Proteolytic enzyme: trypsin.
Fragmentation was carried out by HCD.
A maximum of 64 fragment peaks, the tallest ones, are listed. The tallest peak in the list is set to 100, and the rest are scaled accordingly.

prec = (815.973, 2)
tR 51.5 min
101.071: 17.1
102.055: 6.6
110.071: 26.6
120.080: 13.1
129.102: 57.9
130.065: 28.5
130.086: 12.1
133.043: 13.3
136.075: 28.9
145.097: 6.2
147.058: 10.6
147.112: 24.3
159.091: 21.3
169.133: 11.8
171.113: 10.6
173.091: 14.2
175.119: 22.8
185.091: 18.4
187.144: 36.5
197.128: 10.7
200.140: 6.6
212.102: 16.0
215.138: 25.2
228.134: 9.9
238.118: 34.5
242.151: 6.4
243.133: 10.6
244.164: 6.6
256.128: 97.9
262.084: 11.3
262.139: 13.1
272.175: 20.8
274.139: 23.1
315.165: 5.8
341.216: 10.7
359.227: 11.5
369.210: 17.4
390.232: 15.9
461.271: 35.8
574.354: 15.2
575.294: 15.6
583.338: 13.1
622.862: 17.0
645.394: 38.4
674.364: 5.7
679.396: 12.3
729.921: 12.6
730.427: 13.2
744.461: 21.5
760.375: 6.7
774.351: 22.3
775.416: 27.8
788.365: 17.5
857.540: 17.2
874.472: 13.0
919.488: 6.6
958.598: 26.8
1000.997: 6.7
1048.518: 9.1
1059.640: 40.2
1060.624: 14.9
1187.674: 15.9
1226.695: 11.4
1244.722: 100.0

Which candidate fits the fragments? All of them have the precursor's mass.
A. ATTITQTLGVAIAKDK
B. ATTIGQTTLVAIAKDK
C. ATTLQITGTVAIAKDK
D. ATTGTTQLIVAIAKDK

B. Matched b and y ions stand at 13 for A, 16 for B, 13 for C and 12 for D.

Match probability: 99%
Ion assignments:
- y12, 1244.722
- b3-H2O, 256.128
- y1-H2O, 129.102
- y10, 1059.640
- y6, 645.394
- TI-CO internal, 187.144
- y4, 461.271
- y9, 958.598
- TI internal, 215.138
- y1, 147.112
- b3, 274.139
- y7, 744.461
- b4-H2O, 369.210
- y8, 857.540
- Imm-Q, 101.071
- y12^2, 622.862
- y3, 390.232
- y5, 574.354
- b2, 173.091
- y14^2 13C, 730.427
- y2, 262.139
- y14^2, 729.921
- y13^2, 679.396
- y1-NH3, 130.086
- y12-H2O, 1226.695
- TI-H2O internal, 197.128
- IG internal, 171.113
- AK internal, 200.140
- a2, 145.097
- AKD internal, 315.165